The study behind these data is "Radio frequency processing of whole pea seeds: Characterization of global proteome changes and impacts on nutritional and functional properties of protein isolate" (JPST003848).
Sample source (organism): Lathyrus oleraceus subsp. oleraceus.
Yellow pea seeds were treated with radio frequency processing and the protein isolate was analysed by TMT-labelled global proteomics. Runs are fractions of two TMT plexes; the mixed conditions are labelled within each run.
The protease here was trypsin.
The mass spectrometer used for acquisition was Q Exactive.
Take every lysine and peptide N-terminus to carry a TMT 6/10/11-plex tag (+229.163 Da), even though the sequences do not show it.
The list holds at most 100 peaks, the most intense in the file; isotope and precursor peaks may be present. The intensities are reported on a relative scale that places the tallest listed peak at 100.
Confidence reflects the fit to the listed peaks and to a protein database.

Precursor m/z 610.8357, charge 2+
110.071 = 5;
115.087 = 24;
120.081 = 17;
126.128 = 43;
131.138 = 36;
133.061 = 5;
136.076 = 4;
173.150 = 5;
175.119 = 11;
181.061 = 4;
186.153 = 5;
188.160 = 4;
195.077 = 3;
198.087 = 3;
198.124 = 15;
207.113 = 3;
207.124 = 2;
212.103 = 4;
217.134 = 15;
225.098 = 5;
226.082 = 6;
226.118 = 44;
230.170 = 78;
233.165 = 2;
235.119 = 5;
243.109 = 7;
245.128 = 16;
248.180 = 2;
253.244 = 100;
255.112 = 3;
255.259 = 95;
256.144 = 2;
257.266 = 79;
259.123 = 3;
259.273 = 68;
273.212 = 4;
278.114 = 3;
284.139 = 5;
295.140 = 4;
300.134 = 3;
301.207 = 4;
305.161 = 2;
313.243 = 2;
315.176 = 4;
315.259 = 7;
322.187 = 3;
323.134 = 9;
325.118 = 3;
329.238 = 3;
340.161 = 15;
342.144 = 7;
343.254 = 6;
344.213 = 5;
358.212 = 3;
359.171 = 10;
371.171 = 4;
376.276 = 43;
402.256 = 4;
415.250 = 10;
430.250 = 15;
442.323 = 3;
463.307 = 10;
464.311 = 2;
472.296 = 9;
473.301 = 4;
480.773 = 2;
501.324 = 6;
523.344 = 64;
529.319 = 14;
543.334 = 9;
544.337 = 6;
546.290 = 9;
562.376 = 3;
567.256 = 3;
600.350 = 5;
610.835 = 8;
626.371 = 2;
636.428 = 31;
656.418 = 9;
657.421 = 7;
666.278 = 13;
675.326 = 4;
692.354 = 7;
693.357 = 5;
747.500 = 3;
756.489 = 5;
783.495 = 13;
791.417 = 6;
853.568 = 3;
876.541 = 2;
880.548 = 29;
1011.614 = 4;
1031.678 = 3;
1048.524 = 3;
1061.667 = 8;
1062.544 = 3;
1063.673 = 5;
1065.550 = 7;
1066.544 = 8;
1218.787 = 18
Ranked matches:
  AEVPWSFR, highly likely
PTMs: only the fixed ones
Molecular formula: C55[13C]4H86N13[15N]O14
Calculated mass: 1219.6552 Da
Bonds covered: 6 of 7
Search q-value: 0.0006
From protein: Eukaryotic translation initiation factor isoform 4G-1 (KIW84_040287, A0A9D4X4U4)
Observed mass: 1219.657 Da
Fragment annotation: 230.17 -> intact tag, 126.13 -> reporter ion, 131.14 -> reporter ion, 120.08 -> imm(F), 430.25 -> b2, 529.32 -> b3, 175.12 -> y1, 610.84 -> precursor++, 692.35 -> y5, 791.42 -> y6, 501.32 -> a3, 693.36 -> y5 iso1, 301.21 -> b1, 675.33 -> y5-NH3, 273.21 -> a1, 402.26 -> a2, 322.19 -> y2, 305.16 -> y2-NH3, 626.37 -> b4